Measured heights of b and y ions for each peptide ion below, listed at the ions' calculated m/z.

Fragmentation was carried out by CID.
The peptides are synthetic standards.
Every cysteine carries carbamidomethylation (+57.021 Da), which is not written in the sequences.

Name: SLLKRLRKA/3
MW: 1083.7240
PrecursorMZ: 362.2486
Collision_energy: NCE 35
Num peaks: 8
201.123 6 b2
322.222 2 y5++
356.247 9 b6++
386.269 9 y6++
434.298 3 b7++
442.811 100 y7++
498.345 1 b8++
499.353 5 y8++

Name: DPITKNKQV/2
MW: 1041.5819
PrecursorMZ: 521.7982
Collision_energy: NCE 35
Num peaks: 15
213.087 1 b2
246.145 3 y2
326.171 4 b3
374.240 2 y3
415.758 5 y7++
427.219 6 b4
463.259 25 b8++
464.285 100 y8++
488.283 2 y4
555.314 1 b5
616.378 2 y5
669.357 1 b6
717.425 10 y6
797.452 10 b7
830.509 2 y7

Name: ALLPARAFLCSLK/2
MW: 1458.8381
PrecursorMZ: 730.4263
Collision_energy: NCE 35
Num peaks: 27
260.197 5 y2
298.213 5 b3
347.229 13 y3
395.265 1 b4
420.758 2 b8++
477.300 3 b9++
507.260 20 y4
557.315 2 b10++
581.824 100 y10++
600.832 5 b11++
620.344 14 y5
622.404 7 b6
638.366 55 y11++
657.374 2 b12++
693.441 6 b7
694.908 7 y12++
767.412 7 y6
838.449 10 y7
840.509 20 b8
953.593 39 b9
994.550 3 y8
1065.587 4 y9
1113.624 22 b10
1162.640 67 y10
1200.656 30 b11
1275.724 6 y11
1313.740 54 b12

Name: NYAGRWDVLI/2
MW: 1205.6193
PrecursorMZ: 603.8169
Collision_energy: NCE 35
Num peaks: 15
245.186 16 y2
278.114 9 b2
344.254 1 y3
349.151 6 b3
459.281 3 y4
481.728 23 b8++
538.270 100 b9++
546.795 13 y9++
562.273 4 b5
748.353 1 b6
858.483 10 y7
863.379 6 b7
929.520 20 y8
962.448 44 b8
1075.532 11 b9

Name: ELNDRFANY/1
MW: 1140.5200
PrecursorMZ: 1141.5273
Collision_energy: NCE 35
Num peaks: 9
472.204 2 b4
628.305 13 b5
670.331 100 y5
775.373 4 b6
785.358 5 y6
846.410 5 b7
899.401 4 y7
960.453 38 b8
1012.485 47 y8

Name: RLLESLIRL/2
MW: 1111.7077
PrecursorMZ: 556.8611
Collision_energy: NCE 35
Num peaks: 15
270.192 2 b2
288.203 3 y2
383.277 4 b3
401.287 3 y3
478.811 2 y8++
491.314 100 b8++
512.319 35 b4
514.371 3 y4
599.351 7 b5
601.403 34 y5
712.435 32 b6
730.446 9 y6
825.519 31 b7
843.530 19 y7
956.614 18 y8

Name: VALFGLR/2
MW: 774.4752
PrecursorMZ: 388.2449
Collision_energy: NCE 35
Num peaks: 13
171.113 40 b2
175.119 2 y1
284.197 20 b3
288.203 3 y2
303.192 25 y5++
338.711 1 y6++
345.224 26 y3
431.265 12 b4
488.287 1 b5
492.293 48 y4
601.371 2 b6
605.377 100 y5
676.414 11 y6